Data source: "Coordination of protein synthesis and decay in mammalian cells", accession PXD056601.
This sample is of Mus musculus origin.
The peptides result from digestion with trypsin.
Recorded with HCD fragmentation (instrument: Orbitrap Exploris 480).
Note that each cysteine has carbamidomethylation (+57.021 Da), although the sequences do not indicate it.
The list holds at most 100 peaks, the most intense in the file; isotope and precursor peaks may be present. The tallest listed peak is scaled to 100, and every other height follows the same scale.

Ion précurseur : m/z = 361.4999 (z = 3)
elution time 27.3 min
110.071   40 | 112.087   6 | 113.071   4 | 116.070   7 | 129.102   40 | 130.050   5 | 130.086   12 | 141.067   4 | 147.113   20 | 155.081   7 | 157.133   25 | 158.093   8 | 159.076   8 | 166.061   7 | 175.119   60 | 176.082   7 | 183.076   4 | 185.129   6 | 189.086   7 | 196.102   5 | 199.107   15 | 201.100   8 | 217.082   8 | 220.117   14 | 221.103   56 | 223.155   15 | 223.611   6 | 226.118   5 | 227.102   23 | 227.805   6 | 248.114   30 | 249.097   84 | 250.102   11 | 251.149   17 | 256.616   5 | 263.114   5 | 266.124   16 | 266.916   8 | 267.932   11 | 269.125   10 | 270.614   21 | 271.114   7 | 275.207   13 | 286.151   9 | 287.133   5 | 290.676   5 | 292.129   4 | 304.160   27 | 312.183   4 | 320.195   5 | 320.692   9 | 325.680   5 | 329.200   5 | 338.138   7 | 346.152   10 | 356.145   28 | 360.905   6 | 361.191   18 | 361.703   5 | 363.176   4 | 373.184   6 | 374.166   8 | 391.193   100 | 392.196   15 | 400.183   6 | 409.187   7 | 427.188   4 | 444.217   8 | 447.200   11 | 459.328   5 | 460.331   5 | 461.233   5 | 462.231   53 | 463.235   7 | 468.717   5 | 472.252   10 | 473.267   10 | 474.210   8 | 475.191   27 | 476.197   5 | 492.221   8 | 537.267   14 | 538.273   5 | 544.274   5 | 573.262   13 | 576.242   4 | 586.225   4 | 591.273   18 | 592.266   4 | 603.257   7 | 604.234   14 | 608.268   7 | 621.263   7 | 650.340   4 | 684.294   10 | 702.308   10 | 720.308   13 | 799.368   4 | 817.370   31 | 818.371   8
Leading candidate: QHPEEASER
Conf.: 99%
Chemical formula: C43H67N15O18
Theoretical neutral mass: 1081.4789 Da
Intensity explained: 61%
Backbone bonds with an ion: 7 of 8
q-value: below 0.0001
From protein: Tight junction protein 1 (Tjp1, P39447)
Position in protein: 1117-1125
Species: Mus musculus
Observed mass: 1081.478 Da
Order not fixed by the main ion series: Q1-H2
Peaks accounted for: 391.19 [y3], 249.10 [b2-NH3], 175.12 [y1], 462.23 [y4], 110.07 [Imm-H], 817.37 [y7], 248.11 [b2-H2O], 356.15 [internal PEE], 304.16 [y2], 475.19 [b4-NH3], 227.10 [internal PE], 591.27 [y5], 266.12 [b2], 392.20 [y3 13C], 199.11 [internal PE-CO], 604.23 [b5-NH3], 573.26 [y5-H2O], 720.31 [y6], 250.10 [b2-NH3 13C], 346.15 [b3-NH3], 702.31 [y6-H2O], 286.15 [y2-H2O], 818.37 [y7 13C], 492.22 [b4], 158.09 [y1-NH3], 474.21 [b4-H2O], 444.22 [y4-H2O], 159.08 [internal AS], 217.08 [internal SE], 374.17 [y3-NH3], 621.26 [b5], 463.24 [y4 13C], 189.09 [internal SE-CO], 409.19 [y7^2], 338.14 [b6-NH3^2], 603.26 [b5-H2O], 400.18 [y7-H2O^2], 112.09 [Imm-R-NH3], 373.18 [y3-H2O], 476.20 [b4-NH3 13C], 196.10 [y3^2], 468.72 [y8-H2O^2], 287.13 [y2-NH3], 363.18 [b3], 141.07 [internal AS-H2O], 799.37 [y7-H2O]